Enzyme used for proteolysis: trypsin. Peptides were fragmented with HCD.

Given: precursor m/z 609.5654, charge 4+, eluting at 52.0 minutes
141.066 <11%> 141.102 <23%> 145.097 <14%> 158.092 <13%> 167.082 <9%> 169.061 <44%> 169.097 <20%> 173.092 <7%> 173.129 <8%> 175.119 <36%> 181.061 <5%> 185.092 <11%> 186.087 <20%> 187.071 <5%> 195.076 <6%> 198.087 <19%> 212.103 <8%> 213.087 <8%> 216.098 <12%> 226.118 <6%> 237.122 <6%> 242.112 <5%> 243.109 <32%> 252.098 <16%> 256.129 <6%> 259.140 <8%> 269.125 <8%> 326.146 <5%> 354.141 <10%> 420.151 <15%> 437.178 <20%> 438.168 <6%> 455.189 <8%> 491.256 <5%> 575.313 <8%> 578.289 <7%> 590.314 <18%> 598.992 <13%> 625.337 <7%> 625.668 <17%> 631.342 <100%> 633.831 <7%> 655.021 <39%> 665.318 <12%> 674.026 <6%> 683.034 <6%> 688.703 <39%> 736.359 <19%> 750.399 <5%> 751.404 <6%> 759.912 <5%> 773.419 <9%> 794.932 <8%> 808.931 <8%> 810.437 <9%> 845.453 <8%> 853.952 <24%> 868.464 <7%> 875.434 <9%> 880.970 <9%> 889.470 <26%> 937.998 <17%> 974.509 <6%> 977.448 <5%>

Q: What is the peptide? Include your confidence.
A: EGGQTAPASTRLFQVRASSSGATR [0.99]

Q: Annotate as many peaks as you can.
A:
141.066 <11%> [n/a] 141.102 <23%> [internal AP-28] 145.097 <14%> [internal TA-28] 158.092 <13%> [y1-17] 167.082 <9%> [n/a] 169.061 <44%> [b2-18] 169.097 <20%> [internal AP] 173.092 <7%> [internal TA] 173.129 <8%> [n/a] 175.119 <36%> [y1] 181.061 <5%> [n/a] 185.092 <11%> [n/a] 186.087 <20%> [internal GQ] 187.071 <5%> [b2] 195.076 <6%> [n/a] 198.087 <19%> [n/a] 212.103 <8%> [n/a] 213.087 <8%> [n/a] 216.098 <12%> [a3] 226.118 <6%> [n/a] 237.122 <6%> [n/a] 242.112 <5%> [n/a] 243.109 <32%> [internal GGQ] 252.098 <16%> [n/a] 256.129 <6%> [internal PAS] 259.140 <8%> [y2-17] 269.125 <8%> [n/a] 326.146 <5%> [n/a] 354.141 <10%> [b4-18] 420.151 <15%> [n/a] 437.178 <20%> [n/a] 438.168 <6%> [n/a] 455.189 <8%> [b5-18] 491.256 <5%> [y5] 575.313 <8%> [y16(3+)] 578.289 <7%> [y6] 590.314 <18%> [n/a] 598.992 <13%> [y17(3+)] 625.337 <7%> [n/a] 625.668 <17%> [n/a] 631.342 <100%> [y18(3+)] 633.831 <7%> [y12(2+)] 655.021 <39%> [y19(3+)] 665.318 <12%> [y7] 674.026 <6%> [n/a] 683.034 <6%> [n/a] 688.703 <39%> [y20(3+)] 736.359 <19%> [y8] 750.399 <5%> [y22(3+)] 751.404 <6%> [n/a] 759.912 <5%> [y14-17(2+)] 773.419 <9%> [n/a] 794.932 <8%> [n/a] 808.931 <8%> [n/a] 810.437 <9%> [y15-17(2+)] 845.453 <8%> [n/a] 853.952 <24%> [y16-17(2+)] 868.464 <7%> [n/a] 875.434 <9%> [y9-17] 880.970 <9%> [n/a] 889.470 <26%> [y17-17(2+)] 937.998 <17%> [y18-17(2+)] 974.509 <6%> [y10-17] 977.448 <5%> [n/a]

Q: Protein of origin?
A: Gelsolin (GSN, Q28372), residues 503 to 526; number of other genes with the same peptide: 1.

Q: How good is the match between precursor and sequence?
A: The calculated m/z is 609.5651, so the error is +0.5 ppm.

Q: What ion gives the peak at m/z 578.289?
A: The identity of the m/z 578.289 peak is y6: the last 6 residues (SSGATR), charge 1+.

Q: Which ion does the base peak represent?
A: The peak at m/z 631.342 is y18(3+): the last 18 residues (PASTRLFQVRASSSGATR), charge 3+.